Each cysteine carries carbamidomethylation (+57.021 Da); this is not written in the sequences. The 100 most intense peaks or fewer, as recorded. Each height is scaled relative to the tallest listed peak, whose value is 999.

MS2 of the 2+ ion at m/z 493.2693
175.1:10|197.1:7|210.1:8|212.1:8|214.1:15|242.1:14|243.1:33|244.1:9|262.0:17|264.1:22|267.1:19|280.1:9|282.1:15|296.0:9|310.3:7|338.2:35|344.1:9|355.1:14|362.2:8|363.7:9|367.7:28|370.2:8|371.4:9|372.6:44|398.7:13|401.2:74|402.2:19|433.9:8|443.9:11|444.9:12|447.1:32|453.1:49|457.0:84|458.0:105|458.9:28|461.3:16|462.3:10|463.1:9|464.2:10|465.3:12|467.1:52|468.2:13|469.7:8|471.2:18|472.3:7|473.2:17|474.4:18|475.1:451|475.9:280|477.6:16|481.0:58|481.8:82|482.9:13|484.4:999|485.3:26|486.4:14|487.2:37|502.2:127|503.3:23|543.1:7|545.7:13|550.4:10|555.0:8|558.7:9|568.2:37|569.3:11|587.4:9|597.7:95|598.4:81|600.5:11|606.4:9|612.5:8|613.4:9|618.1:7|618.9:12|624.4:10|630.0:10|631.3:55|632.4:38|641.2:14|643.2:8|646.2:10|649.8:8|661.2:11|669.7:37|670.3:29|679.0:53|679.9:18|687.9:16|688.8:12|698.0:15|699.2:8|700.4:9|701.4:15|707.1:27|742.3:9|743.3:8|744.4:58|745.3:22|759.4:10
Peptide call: QLLETPER (fairly high)
Theoretical neutral mass: 984.5240 Da; Precursor error: +0.0 ppm; Bonds covered: 4 of 7; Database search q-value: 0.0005; Protein: Dihydrolipoamide acetyltransferase component of pyruvate dehydrogenase complex (CHLRE_04g228350v5, A0A2K3DUS0); Observed mass: 984.524 Da; Order taken from the database: Q1-L2, P6-R8
Ions assigned: y3 401.2; y4 502.2; y5 631.3; y6 744.4; y6 2+ 372.6; b3-NH3 338.2; b5-NH3 568.2; precursor-H2O 2+ 484.4; y3 M+1 402.2; y4 M+1 503.3; b5-NH3 M+1 569.3; y6 M+1 745.3

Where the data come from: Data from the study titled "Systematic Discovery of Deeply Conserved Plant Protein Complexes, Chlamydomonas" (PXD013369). Species sampled: Chlamydomonas reinhardtii. Sample details: run type: fraction series; strain: UTEX 2337 (cell wall-less); material: whole cells; extract: nuclear extract (CelLytic PN kit); method: size exclusion fractionation (BioSep-SEC-s4000), Orbitrap Fusion; fraction: 14. Cleaved with trypsin. Low-resolution MS/MS; allow 0.5 m/z on fragment masses.